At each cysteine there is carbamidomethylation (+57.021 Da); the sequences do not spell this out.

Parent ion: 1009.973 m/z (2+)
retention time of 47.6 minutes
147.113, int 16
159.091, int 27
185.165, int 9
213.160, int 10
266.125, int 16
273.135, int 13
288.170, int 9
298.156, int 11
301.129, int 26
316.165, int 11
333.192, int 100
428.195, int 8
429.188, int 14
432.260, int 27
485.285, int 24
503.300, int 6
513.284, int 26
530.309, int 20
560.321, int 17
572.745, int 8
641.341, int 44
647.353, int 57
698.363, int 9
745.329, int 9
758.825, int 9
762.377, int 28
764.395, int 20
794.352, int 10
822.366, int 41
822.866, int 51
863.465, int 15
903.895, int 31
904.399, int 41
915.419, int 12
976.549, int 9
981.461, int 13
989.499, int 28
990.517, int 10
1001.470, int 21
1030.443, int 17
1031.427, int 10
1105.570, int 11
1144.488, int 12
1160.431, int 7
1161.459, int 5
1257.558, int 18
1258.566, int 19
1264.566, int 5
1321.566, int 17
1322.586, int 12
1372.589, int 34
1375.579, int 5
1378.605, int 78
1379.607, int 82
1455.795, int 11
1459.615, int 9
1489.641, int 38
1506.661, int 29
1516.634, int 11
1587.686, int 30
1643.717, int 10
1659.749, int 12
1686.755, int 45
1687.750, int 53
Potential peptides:
1. LVYHQGGCDNIDSGAVWK (99%)
PTMs: only the fixed ones; Theoretical neutral mass: 2017.9316 Da; Intensity explained: 87%; Cleavages seen: 16 of 17; Source protein: AT-rich interactive domain-containing protein 4A (ARID4A, P29374); Residues: 349-366; Order taken from the database: L1-V2
Fragment matches:
y_2	333.192
y_13 13C	1379.607
y_13	1378.605
y_6	647.353
b_16 13C	1687.750
y_15++ 13C	822.866
b_16	1686.755
b_5	641.341
y_16++ 13C	904.399
y_15++	822.366
y_14-NH3	1489.641
b_12	1372.589
y_16++	903.895
b_15	1587.686
y_14	1506.661
y_7	762.377
y_9	989.499
immonium W	159.091
y_3	432.260
int(YH)	301.129
b_4	513.284
y_4-H2O	485.285
parent-NH3++	1001.470
b_11 13C	1258.566
b_11	1257.558
b_9	1030.443
y_12	1321.566
y_5	560.321
int(HQ)	266.125
y_1	147.113
int(YHQ)	429.188
int(YH-CO)	273.135
b_10	1144.488
b_8	915.419
y_2-NH3	316.165
b_14	1516.634
y_15	1643.717
b_2	213.160
b_15++	794.352
y_14-NH3++	745.329
a_2	185.165
b_13	1459.615
b_6	698.363
b_14++	758.825
b_10++	572.745
y_4	503.300
y_11	1264.566

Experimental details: Sample from Homo sapiens. Experimental condition: strain: U2OS; treatment: hydroxyurea; time: 2 h; extract: His10-SUMO-2 conjugate purification (denaturing). Proteins were cut into peptides with trypsin. Frag. method: HCD.